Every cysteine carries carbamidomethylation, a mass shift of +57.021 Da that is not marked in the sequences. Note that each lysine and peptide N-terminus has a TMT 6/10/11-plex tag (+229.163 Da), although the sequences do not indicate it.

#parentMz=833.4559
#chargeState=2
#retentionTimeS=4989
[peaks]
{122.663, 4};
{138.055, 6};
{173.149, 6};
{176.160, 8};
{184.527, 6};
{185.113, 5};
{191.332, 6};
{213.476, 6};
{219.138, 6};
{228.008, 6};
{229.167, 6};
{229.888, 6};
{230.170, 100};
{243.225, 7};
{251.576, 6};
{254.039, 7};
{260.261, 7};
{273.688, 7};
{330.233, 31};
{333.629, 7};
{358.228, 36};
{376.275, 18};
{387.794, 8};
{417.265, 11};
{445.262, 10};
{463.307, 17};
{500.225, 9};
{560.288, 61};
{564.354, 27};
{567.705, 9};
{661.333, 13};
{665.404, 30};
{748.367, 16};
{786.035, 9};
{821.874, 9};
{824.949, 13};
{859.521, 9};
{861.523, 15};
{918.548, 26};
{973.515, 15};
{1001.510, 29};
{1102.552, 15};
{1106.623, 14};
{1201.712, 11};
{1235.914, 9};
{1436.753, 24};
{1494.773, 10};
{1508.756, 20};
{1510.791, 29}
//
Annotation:
ion	m/z
tag ion	230.170
a(1)	330.233
b(1)	358.228
y(1)	376.275
a(2)	417.265
b(2)	445.262
y(2)	463.307
b(3)	560.288
y(3)	564.354
b(4)	661.333
y(4)	665.404
b(5)	748.367
precursor-NH3(2+)	824.949
y(6)	861.523
y(7)	918.548
a(8)	973.515
b(8)	1001.510
b(9)	1102.552
y(9)	1106.623
First choice: QSDTSGPVTTSK, very strong, 99%
Calculated monoisotopic mass: 1664.8987 Da | Share of listed intensity explained: 65% | Bond coverage: 10 of 11 | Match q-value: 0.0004 | Protein: Huntingtin (HTT, P42858) | Position in protein: 1212-1223 | Taxon: Homo sapiens

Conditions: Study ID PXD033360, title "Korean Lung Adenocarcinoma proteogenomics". The sample comes from Homo sapiens. The sample: material: lung tissue; clinical group: never-smoker lung adenocarcinoma without EGFR or ALK alteration; extract: tryptic peptides, high-pH reversed-phase fraction, global proteome; fraction: 6. Protease: trypsin. Tandem mass spectra were obtained on Q Exactive by means of HCD fragmentation.